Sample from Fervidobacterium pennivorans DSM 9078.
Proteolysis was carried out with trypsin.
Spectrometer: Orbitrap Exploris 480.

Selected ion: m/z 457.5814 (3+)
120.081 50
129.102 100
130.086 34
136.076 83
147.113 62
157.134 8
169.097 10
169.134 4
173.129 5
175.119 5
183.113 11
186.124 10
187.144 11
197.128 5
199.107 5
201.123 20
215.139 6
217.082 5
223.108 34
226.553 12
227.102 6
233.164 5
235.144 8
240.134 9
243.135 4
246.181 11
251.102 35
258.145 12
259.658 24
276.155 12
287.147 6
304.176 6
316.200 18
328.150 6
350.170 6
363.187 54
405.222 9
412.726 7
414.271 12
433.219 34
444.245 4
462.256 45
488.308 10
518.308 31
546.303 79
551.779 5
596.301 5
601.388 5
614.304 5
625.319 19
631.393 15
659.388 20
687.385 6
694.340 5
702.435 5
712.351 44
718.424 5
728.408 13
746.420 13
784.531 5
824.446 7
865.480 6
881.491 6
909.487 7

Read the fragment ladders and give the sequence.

For precursor m/z 457.5814 and charge 3+: neutral mass 1369.722 Da.

Reading the y ions from the C-terminus, with water plus a proton (19.018) as the start:
y1 147.113: +128.095 = K
y2 276.155: +129.042 = E
y3 363.187: +87.032 = S
y4 462.256: +99.069 = V
y5 625.319: +163.063 = Y
y6 712.351: +87.032 = S
The whole peptide (MH+) lies 658.38 above the last y ion, matching an open gap

The b-ion series, read from the N-terminus, with a start of 1.007 (one proton):
b2 304.176: +303.169 = perhaps F + R (order unknown)
b3 433.219: +129.043 = E
b4 546.303: +113.084 = L/I
b5 659.388: +113.085 = L/I
b6 746.420: +87.032 = S
b7 909.487: +163.067 = Y

Result: [gap 303.169]ELLSYVSEK, incomplete where a mass is shown. L stands for leucine or isoleucine, which have the same mass.

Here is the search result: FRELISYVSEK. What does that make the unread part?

303.169: FR, 303.170 by calculation
Peptide mass: 1369.724 Da (calculated).

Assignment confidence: almost certain
Annotated peaks:
147.113  y1
276.155  y2
363.187  y3
462.256  y4
625.319  y5
712.351  y6
304.176  b2
433.219  b3
546.303  b4
659.388  b5
746.420  b6
909.487  b7
129.102  y1-H2O
130.086  y1-NH3
258.145  y2-H2O
444.245  y4-H2O
694.340  y6-H2O
287.147  b2-NH3
728.408  b6-H2O
405.222  a3
518.308  a4
631.393  a5
718.424  a6
881.491  a7
173.129  internal IS-CO
183.113  internal IS-H2O
201.123  internal IS
215.139  internal EL-CO
217.082  internal SE
223.108  internal SY-CO
243.135  internal EL
251.102  internal SY
350.170  internal SYV
120.081  immonium F
136.076  immonium Y